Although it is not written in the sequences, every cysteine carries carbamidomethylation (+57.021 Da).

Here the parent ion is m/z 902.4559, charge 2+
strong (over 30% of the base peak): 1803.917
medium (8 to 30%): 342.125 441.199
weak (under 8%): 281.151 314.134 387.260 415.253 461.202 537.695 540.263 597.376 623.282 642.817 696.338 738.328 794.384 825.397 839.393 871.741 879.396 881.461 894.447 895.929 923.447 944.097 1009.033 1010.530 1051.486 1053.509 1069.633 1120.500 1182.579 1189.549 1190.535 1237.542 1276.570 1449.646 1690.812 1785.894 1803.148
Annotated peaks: 794.38 = y6; 923.45 = y7; 1189.55 = y9; 1276.57 = y10; 1690.81 = y14; 415.25 = b4; 881.46 = b8; 1010.53 = b9; 387.26 = a4
Best candidate: LTSILSHEEQMFVNR
Match confidence: 0.80

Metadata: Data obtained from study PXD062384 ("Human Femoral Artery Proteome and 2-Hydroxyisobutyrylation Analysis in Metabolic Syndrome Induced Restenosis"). Biological source: Homo sapiens. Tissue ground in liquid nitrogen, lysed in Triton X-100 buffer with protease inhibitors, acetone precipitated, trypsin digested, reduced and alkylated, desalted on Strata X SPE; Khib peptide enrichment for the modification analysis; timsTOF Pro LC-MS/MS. The proteins had been digested by trypsin. For these measurements the instrument was timsTOF Pro. Processing: isotope clusters collapsed and converted to charge 1; other peaks left as measured.